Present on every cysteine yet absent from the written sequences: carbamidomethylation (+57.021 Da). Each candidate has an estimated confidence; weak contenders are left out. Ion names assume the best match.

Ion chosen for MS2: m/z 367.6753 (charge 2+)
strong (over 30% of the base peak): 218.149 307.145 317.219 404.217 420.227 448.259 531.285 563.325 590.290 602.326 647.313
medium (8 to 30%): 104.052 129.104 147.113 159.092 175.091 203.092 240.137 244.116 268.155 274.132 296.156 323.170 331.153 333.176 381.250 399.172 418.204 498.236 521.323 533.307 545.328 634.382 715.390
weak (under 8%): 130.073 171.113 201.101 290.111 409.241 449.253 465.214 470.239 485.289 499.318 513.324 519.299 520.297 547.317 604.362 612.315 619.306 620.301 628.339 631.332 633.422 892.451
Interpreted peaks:
129.104  y1-H2O
147.113  y1
159.092  immonium W
218.149  y2
333.176  y3
404.217  y4
590.290  y5
647.313  y6
Call: SGWADAK
Certainty: 99%
PTMs: none; Formula: C32H47N9O11; Theoretical neutral mass: 733.3395 Da; Precursor error: -4.7 ppm; Bond coverage: 6 of 6; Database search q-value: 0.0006; Neutral mass: 733.336 Da; Order not fixed by the main ion series: none

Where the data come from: Cleavage enzyme: trypsin.